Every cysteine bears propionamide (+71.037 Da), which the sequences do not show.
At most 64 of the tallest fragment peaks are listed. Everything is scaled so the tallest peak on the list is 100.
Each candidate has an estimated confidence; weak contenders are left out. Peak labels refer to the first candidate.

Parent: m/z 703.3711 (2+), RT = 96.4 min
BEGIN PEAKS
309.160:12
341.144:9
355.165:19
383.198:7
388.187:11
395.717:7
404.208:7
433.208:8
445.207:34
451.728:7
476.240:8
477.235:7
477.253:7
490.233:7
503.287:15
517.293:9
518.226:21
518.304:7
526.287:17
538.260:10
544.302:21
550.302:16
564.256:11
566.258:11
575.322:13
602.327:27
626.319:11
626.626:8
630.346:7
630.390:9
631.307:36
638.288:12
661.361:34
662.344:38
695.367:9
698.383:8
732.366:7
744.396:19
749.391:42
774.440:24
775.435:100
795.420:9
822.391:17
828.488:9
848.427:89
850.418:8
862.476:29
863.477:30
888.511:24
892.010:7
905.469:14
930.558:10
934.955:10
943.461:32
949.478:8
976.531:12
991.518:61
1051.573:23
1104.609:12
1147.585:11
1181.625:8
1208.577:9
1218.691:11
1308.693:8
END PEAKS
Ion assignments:
476.240	y(4)
575.322	y(5)
662.344	y(6)
775.435	y(7)
888.511	y(8)
1051.573	y(9)
526.287	y(9)++
1308.693	y(12)
355.165	b(4)
518.226	b(5)
631.307	b(6)
744.396	b(7)
517.293	y(9)-H2O++
490.233	a(5)
477.235	internal AEYI
Candidate peptides:
1. PGAEYIISVTAER - 99%
Elemental formula: C62H100N16O21; Precursor mass error: +2.0 ppm; Source protein: Tenascin-R (TNR, Q92752); Measured neutral mass: 1404.728 Da

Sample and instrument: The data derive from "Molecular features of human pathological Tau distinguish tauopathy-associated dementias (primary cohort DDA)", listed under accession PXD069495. The sample under study is from Homo sapiens. The sample: material: cerebral cortex; clinical group: chronic traumatic encephalopathy; extract: sarkosyl-insoluble fraction. Proteins were subjected to digestion with trypsin. Acquired on timsTOF Pro.